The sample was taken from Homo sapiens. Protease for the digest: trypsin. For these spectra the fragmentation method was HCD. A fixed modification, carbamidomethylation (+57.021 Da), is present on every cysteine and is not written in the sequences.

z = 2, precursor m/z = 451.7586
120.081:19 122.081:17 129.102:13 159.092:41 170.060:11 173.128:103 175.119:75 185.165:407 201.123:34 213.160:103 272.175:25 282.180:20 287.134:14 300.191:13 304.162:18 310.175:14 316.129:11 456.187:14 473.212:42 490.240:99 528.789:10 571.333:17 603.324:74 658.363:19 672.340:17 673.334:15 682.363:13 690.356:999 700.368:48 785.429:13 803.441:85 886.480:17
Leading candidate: VISLWER (almost certain, 99%)
Molecular formula: C42H67N11O11; Calculated monoisotopic mass: 901.5022 Da
Assigned peaks:
* 159.092 = imm W
* 173.128 = int. IS-CO
* 175.119 = y1
* 185.165 = a2
* 201.123 = int. IS
* 213.160 = b2
* 282.180 = b3-H2O
* 287.134 = y2-NH3
* 300.191 = b3
* 304.162 = y2
* 316.129 = int. WE
* 473.212 = y3-NH3
* 490.240 = y3
* 603.324 = y4
* 672.340 = y5-H2O
* 673.334 = y5-NH3
* 690.356 = y5
* 785.429 = y6-H2O
* 803.441 = y6